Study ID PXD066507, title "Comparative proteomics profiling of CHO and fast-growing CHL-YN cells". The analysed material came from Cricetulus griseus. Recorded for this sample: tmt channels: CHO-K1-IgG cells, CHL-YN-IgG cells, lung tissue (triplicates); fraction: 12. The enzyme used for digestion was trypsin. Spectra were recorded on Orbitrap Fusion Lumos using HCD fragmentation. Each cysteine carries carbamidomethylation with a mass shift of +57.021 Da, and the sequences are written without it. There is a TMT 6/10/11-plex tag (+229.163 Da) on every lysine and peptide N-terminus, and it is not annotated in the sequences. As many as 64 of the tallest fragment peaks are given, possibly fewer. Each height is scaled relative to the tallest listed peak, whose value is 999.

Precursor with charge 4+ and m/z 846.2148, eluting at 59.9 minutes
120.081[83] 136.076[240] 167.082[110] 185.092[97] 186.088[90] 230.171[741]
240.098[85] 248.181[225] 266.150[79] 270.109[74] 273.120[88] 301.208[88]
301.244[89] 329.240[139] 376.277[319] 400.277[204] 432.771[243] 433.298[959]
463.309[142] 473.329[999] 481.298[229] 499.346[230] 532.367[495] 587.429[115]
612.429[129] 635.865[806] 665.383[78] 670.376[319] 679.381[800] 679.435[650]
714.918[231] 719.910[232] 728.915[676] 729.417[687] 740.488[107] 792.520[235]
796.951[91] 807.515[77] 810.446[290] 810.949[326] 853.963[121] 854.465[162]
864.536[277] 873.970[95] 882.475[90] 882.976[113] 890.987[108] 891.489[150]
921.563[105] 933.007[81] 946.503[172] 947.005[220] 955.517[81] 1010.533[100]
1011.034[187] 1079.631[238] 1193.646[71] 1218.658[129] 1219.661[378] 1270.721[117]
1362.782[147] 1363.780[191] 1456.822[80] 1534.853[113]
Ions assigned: 120.081: immonium F, 136.076: immonium Y, 167.082: PS-H2O internal, 185.092: PS internal, 186.088: GQ internal, 230.171: whole tag, 273.120: SGQ internal, 376.277: y1, 432.771: b4++, 433.298: y2, 481.298: b5++, 532.367: y3, 587.429: b1, 635.865: b8++, 670.376: b9-H2O++, 679.381: b9++, 679.435: y4, 719.910: b10-H2O++, 728.915: b10++, 729.417: b10++ iso1, 792.520: y5, 807.515: b3, 810.446: b11++, 810.949: b11++ iso1, 853.963: b12++, 854.465: b12++ iso1, 864.536: b4, 882.475: b13++, 882.976: b13++ iso1, 921.563: y6, 946.503: b14++, 947.005: b14++ iso1, 1010.533: b15++, 1011.034: b15++ iso1, 1079.631: y8, 1270.721: b8, 1362.782: y11, 1363.780: y11 iso1, 1456.822: b10
Likeliest peptide: KYGGPPPDSVYSGQQPSVGTEIFVGK (very high)
Intensity explained: 73%
Cleavages seen: 19 of 25
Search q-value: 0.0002
Observed mass: 3380.830 Da
Residues whose order the peaks leave open: Y2-G3, P6-D8, P16-V18, G19-T20